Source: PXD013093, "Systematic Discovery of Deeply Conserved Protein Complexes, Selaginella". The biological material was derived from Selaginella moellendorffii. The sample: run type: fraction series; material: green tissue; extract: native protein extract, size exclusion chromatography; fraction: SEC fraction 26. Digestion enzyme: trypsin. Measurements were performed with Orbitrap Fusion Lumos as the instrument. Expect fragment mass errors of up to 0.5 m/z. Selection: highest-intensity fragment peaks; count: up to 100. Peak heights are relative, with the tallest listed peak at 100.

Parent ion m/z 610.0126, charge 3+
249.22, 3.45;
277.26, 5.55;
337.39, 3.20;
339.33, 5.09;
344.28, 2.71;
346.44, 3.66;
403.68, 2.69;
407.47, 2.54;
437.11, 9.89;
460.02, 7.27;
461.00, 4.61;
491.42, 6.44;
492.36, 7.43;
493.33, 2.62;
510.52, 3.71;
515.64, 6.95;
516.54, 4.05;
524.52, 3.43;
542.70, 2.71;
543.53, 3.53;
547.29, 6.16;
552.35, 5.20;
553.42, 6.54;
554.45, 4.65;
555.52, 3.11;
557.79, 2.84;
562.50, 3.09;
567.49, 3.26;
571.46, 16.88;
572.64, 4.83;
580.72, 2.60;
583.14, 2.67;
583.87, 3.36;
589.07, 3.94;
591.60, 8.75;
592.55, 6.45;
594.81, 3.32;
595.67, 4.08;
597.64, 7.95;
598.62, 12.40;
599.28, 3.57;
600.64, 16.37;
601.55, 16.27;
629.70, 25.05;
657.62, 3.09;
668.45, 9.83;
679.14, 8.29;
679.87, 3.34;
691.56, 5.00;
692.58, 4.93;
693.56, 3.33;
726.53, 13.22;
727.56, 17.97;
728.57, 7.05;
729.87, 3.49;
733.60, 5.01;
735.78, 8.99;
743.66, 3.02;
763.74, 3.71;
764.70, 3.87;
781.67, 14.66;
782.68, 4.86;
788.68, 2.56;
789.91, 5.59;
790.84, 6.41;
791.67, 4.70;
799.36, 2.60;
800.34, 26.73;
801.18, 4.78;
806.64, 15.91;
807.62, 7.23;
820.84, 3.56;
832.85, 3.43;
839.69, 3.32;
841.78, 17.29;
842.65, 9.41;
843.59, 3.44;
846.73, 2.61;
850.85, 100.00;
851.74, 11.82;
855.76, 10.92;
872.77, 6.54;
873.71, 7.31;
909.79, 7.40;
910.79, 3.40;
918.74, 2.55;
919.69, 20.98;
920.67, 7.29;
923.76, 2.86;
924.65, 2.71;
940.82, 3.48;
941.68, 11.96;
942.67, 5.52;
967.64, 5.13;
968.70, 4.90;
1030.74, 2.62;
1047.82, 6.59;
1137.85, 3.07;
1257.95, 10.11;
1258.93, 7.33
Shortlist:
#1 KTEIVPLQLDETWKK 99%
Chemical formula: C84H138N20O25 | Calculated monoisotopic mass: 1827.0142 Da | Precursor mass error: +1.0 ppm | Explained intensity: 46% | Bond coverage: 11 of 14 | Measured neutral mass: 1827.016 Da | Stretches of unproven order: T12-K15
Labelled peaks: {"y4": 562.50, "y5": 691.56, "y6": 806.64, "y7": 919.69, "y8": 1047.82, "y10": 1257.95, "y10^2+": 629.70, "y11^2+": 679.14, "y12^2+": 735.78, "y13^2+": 800.34, "y14^2+": 850.85, "b5": 571.46, "b6": 668.45, "b7": 781.67, "b8": 909.79, "b10": 1137.85, "y12-H2O^2+": 726.53, "b14^2+ or y14-H2O^2+": 841.78, "b5 iso1": 572.64, "b7 iso1": 782.68, "y6 iso1": 807.62, "b8 iso1": 910.79, "y7 iso1": 920.67, "y10 iso1": 1258.93}